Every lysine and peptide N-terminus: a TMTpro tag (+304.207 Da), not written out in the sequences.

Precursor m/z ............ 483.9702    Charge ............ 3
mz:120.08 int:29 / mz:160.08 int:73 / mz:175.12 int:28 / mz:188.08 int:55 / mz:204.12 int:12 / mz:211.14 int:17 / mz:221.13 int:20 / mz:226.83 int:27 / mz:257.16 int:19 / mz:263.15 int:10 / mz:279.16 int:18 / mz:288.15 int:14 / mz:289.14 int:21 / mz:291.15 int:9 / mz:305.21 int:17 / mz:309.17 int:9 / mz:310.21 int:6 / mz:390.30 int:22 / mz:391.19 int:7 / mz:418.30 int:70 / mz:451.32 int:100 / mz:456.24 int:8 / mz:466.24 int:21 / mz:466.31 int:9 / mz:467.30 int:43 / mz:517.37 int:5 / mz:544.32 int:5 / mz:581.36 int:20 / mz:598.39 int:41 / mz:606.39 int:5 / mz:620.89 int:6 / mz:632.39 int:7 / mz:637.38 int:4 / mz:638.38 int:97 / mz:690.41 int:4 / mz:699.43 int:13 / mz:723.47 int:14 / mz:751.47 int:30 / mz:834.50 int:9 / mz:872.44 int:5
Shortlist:
1. LYGLTFK: 99%
PTMs: only the fixed ones; Calculated mass: 1448.8888 Da; Intensity explained: 50%; Backbone bonds with an ion: 6 of 6; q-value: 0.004; Protein: Peptidyl-dipeptidase (dcp, Q6MII6); Position in protein: 375-381; Species: Bdellovibrio bacteriovorus; Residues the ladder does not order: none
Peak identities: immonium F (120.08); cleaved tag (305.21); a1 (390.30); b1 (418.30); y1 (451.32); b2 (581.36); y2 (598.39); b3 (638.38); y3 (699.43); a4 (723.47); b4 (751.47); b5-H2O (834.50)

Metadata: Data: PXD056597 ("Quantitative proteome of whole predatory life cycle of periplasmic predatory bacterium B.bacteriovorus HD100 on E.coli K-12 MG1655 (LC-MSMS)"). The sample under study is from Bdellovibrio bacteriovorus HD100. Conditions of this sample: strain: HD100 and K-12 MG1655; material: cell pellet; genotype: wild type; medium: Ca/HEPES buffer. The protease here was trypsin. Instrument used: Orbitrap Fusion Lumos.